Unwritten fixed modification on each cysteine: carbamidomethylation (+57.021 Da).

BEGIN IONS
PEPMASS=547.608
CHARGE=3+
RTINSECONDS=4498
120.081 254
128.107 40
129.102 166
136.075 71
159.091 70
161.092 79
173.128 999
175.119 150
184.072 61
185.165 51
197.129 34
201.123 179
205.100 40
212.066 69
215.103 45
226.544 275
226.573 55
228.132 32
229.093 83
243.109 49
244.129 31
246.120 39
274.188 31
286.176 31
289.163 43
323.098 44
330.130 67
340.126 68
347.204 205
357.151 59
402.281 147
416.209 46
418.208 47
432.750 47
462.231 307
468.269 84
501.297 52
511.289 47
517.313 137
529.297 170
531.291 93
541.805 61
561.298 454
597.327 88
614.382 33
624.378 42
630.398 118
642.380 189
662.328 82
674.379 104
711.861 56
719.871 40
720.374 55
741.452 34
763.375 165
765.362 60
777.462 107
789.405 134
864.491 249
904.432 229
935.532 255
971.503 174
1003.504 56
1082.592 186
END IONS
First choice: YKDATWITMLENR
Confidence in the match: highly likely
Alternative assignments: n/a
Chemical formula: C73H113N19O22S | Backbone bonds with an ion: 7 of 12 | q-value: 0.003 | Neutral mass: 1639.802 Da | Termini: one end was not made by the enzyme
Labelled peaks: 136.075 immonium Y, 159.091 immonium W, 175.119 y1, 289.163 y2, 418.208 y3, 531.291 y4, 662.328 y5, 763.375 y6, 765.362 b6

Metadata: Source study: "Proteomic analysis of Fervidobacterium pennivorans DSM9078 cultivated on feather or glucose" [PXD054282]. The biological material was derived from Fervidobacterium pennivorans DSM 9078. Recorded for this sample: strain: DSM 9078; genome: CP003260. Proteolysis was carried out with trypsin. Data acquired on Orbitrap Exploris 480.